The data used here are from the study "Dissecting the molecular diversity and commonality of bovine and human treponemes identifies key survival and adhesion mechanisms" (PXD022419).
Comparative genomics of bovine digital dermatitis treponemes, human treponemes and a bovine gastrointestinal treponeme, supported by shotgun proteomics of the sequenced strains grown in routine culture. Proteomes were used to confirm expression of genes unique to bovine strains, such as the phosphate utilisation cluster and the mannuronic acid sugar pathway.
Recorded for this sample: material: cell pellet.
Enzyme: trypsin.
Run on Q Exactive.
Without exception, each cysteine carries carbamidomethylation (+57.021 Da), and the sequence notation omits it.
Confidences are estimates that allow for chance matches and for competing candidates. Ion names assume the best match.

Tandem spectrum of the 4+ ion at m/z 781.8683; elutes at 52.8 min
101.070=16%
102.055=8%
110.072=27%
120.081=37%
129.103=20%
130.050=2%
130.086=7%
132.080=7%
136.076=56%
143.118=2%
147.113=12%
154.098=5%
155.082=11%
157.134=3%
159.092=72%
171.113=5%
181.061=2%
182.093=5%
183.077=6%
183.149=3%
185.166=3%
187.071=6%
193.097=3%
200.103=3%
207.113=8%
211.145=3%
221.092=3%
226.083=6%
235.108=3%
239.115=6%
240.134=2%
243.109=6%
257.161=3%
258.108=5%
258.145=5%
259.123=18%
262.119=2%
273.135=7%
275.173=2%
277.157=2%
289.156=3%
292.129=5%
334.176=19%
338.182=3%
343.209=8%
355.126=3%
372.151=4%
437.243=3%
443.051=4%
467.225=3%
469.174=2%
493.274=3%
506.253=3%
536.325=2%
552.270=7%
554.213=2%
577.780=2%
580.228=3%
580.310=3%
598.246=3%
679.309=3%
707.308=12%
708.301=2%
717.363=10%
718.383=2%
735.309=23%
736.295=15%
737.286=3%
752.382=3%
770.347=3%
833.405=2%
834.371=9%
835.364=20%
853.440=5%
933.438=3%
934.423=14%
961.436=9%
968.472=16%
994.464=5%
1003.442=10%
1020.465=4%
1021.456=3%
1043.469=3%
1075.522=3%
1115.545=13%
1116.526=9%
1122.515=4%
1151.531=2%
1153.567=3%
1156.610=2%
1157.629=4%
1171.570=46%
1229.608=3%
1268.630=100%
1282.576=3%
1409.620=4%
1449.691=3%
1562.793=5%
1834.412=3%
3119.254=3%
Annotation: 147.113 = y1 +K, 275.173 = y2 +Q, 493.274 = y4 +FA, 580.310 = y5 +S, 717.363 = y6 +H, 961.436 = y8 +ED, 1171.570 = y10 +PL, 1268.630 = y11 +P, 200.103 = b2 +QA, 129.103 = y1-H2O, 130.086 = y1-NH3, 257.161 = y2-H2O, 258.145 = y2-NH3, 1153.567 = y10-H2O, 577.780 = y10-NH3^2, 182.093 = b2-H2O, 183.077 = b2-NH3, 598.246 = b6-H2O, 735.309 = b7-H2O, 736.295 = b7-NH3, 834.371 = b8-H2O, 835.364 = b8-NH3, 933.438 = b9-H2O, 934.423 = b9-NH3, 467.225 = b9-H2O^2, 1020.465 = b10-H2O, 1021.456 = b10-NH3, 1282.576 = b12-NH3, 1409.620 = b13-H2O, 770.347 = b14-NH3^2, 101.070 = a1, 183.149 = internal PL-CO, 187.071 = internal EG, 207.113 = internal SF-CO, 211.145 = internal PL, 235.108 = internal SF, 239.115 = internal TH, 243.109 = internal NQ, 258.108 = internal QE, 262.119 = internal FN, 338.182 = internal THV, 372.151 = internal NQE, 437.243 = internal PPLE, 552.270 = internal PPLED, 679.309 = internal PLEDHS, 102.055 = Imm-E, 110.072 = Imm-H, 120.081 = Imm-F, 159.092 = Imm-W
ID: QAEGETHVVSFNQENWPPLEDHSFAQK [strong, 90%]
Mass error: +3.8 ppm
Share of listed intensity explained: 65%
Bond coverage: 9 of 26
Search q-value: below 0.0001
Precursor neutral mass: 3123.444 Da
Order taken from the database: Q1-A2, E3-W16, P18-L19, E20-D21, F24-A25
Further peaks fit a co-eluting peptide: IGYLFDTSEFNKK, 2+, precursor 781.40. Ions: 171.113 = b2, 334.176 = b3, 853.440 = y7, 968.472 = y8, 1115.545 = y9